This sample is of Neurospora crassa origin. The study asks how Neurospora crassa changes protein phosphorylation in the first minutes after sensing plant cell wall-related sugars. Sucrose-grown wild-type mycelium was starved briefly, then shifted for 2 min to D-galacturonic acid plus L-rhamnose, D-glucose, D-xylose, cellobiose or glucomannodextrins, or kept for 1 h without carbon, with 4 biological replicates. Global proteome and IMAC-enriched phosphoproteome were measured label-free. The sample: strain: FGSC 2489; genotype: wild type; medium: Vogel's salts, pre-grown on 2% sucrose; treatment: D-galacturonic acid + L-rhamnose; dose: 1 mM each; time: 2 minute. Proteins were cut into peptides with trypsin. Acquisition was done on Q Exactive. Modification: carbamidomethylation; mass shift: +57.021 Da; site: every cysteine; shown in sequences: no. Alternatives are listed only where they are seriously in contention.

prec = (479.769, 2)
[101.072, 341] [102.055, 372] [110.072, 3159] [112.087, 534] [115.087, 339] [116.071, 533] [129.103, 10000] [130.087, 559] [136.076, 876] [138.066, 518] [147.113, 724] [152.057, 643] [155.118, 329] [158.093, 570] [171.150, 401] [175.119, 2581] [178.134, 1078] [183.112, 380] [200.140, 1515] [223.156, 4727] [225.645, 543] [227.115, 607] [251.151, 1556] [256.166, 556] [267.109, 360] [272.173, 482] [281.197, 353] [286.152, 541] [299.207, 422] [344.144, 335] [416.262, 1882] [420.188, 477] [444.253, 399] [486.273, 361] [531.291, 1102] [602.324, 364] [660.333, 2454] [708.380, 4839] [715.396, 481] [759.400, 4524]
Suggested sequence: AKVEDLQR (0.99)
Modifications: none
Molecular formula: C40H71N13O14
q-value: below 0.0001
Order not shown by the fragments: L6-Q7
Assigned peaks: 759.400 is y6; 175.119 is y1; 660.333 is y5; 416.262 is y3; 200.140 is b2; 531.291 is y4; 158.093 is y1-NH3; 286.152 is y2-NH3; 112.087 is imm R-NH3; 299.207 is b3; 444.253 is y7++; 183.112 is b2-NH3; 102.055 is imm E; 281.197 is b3-H2O; 101.072 is imm Q; 344.144 is int. VED